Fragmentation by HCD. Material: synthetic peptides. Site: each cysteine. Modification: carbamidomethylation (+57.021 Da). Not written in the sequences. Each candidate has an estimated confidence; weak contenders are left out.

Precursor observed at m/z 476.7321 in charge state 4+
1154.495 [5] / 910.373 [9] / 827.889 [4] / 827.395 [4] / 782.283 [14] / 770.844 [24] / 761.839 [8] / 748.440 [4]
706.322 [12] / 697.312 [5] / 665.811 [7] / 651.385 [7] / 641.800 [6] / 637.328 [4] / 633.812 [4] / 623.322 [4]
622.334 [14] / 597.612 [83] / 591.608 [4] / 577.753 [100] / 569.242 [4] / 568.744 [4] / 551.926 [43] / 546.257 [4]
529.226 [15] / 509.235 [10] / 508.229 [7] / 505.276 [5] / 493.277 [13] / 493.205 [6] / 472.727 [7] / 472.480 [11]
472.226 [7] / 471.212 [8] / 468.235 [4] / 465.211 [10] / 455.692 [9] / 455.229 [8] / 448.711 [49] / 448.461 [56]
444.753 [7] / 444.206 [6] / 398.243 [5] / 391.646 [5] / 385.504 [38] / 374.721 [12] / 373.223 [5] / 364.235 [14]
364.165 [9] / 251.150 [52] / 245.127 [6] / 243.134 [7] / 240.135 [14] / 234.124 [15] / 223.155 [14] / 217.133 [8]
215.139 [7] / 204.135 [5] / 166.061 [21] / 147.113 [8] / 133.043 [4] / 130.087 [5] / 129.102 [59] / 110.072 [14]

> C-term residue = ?
K, lysine.

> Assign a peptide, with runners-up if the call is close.
#1 IHIEEKPFKCEECGK, 99%

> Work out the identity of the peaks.
immonium H = 110.07 | y1-H2O+ = 129.10 | y1-NH3+ = 130.09 | immonium C(cam) = 133.04 | y1+ = 147.11 | y2+ = 204.14 | int(IE-CO) = 215.14 | int(PF-CO) = 217.13 | a2+ = 223.16 | int(IE) = 243.13 | int(PF) = 245.13 | b2+ = 251.15 | y3+ = 364.17 | b3+ = 364.24 | int(KPF) = 373.22 | y9+++ = 385.50 | y6++ = 391.65 | y14++++ = 448.46 | y14++++ isotope = 448.71 | y7++ = 455.69 | y11+++ = 471.21 | prec-H2O++++ = 472.23 | prec-NH3++++ = 472.48 | prec-NH3++++ isotope = 472.73 | y4+ = 493.21 | b4+ = 493.28 | int(HIEE) = 509.24 | y8++ = 529.23 | y13+++ = 551.93 | y9-H2O++ = 568.74 | y9-NH3++ = 569.24 | y9++ = 577.75 | y14+++ = 597.61 | y10++ = 641.80 | y11-H2O++ = 697.31 | y11++ = 706.32 | y12-H2O++ = 761.84 | y12++ = 770.84 | y6+ = 782.28 | y7+ = 910.37 | y9+ = 1154.50